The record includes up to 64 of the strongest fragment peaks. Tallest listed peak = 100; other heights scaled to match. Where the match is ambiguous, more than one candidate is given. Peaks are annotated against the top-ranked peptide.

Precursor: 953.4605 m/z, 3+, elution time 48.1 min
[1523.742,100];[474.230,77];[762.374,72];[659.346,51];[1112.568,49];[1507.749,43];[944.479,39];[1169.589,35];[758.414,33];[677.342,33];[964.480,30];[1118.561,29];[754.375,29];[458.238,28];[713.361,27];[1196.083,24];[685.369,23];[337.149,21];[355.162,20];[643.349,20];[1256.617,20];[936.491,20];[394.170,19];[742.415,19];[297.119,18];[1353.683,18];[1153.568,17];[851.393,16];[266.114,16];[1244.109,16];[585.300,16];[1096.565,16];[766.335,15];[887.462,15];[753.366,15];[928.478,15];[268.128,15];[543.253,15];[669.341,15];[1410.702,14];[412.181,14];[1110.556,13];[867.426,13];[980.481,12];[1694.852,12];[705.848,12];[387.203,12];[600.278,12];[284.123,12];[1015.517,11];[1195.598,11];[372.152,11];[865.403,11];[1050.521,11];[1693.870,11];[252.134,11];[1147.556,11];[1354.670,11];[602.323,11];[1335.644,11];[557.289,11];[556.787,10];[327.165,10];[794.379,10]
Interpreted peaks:
y16+: 1523.742
y4+: 474.230
y16++: 762.374
y6+: 659.346
y11+: 1112.568
y9+: 944.479
y12+: 1169.589
y7+: 758.414
y14++: 677.342
P(ox)GPS internal: 355.162
y13+: 1256.617
b3-H2O+: 297.119
y14+: 1353.683
y26++: 1244.109
y12++: 585.300
y8+: 887.462
y16-H2O++: 753.366
GPP(ox) internal: 268.128
y15+: 1410.702
EQGP internal: 412.181
y23++: 1110.556
y15++: 705.848
y10+: 1015.517
y25++: 1195.598
b4+: 372.152
y18+: 1693.870
GPP internal: 252.134
y5+: 602.323
b14+: 1335.644
y11++ iso1: 557.289
y11++: 556.787
Call: GEQGPP(ox)GPPGFQGLP(ox)GPSGPAGEVGKP(ox)GER - 50% or GEQGPPGPP(ox)GFQGLP(ox)GPSGPAGEVGKP(ox)GER - 20%
Positional isomers that this scan does not fully resolve.

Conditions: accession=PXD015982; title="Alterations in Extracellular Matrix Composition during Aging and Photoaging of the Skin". The biological material was derived from Homo sapiens. The study examines how intrinsic aging and photoaging change the proteomic composition of the human dermal extracellular matrix. Skin from six donors in two groups (likely young and aged) was sampled at the hip, the inner arm (sun-protected) and the forearm (sun-exposed). Each sample was split into sequential cellular, soluble ECM and insoluble ECM fractions, which were analysed separately. Sample conditions: material: skin, hip; extract: insoluble ECM fraction (CNBr digest). Proteolytic enzyme: trypsin. Recorded on LTQ Orbitrap Velos.